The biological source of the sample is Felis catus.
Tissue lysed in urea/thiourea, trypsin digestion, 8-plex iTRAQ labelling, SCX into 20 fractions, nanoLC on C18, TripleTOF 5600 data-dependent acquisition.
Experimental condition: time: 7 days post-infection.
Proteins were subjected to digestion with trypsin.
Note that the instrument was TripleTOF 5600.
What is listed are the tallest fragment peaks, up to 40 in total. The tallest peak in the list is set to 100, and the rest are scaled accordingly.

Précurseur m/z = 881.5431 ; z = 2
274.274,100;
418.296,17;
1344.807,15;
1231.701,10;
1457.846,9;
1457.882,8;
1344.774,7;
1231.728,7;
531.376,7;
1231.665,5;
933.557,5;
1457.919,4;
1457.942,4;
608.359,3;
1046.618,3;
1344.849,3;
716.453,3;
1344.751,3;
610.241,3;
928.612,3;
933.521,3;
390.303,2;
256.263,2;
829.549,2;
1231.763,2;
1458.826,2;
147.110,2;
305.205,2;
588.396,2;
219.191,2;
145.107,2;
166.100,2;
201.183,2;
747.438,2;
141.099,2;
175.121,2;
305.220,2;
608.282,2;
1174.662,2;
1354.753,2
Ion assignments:
175.121,y1
390.303,a1
418.296,b1
531.376,b2
588.396,b3
716.453,b4
747.438,y7
829.549,b5
928.612,b6
933.521,y9
1046.618,y10
1174.662,y11
1231.701,y12
1344.774,y13
1457.846,b12-NH3
Proposed sequence: (+304.21)-LIGQIVSSITASLR (prob. 99%)
Mods: an iTRAQ 8-plex tag on the N-terminus
Molecular formula: C71[13C]7H140N21[15N]O23
Calculated mass: 1761.0667 Da
Error: +2.8 ppm
Cleavages seen: 8 of 13
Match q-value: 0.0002
Neutral mass: 1761.072 Da
Order not shown by the fragments: S8-L13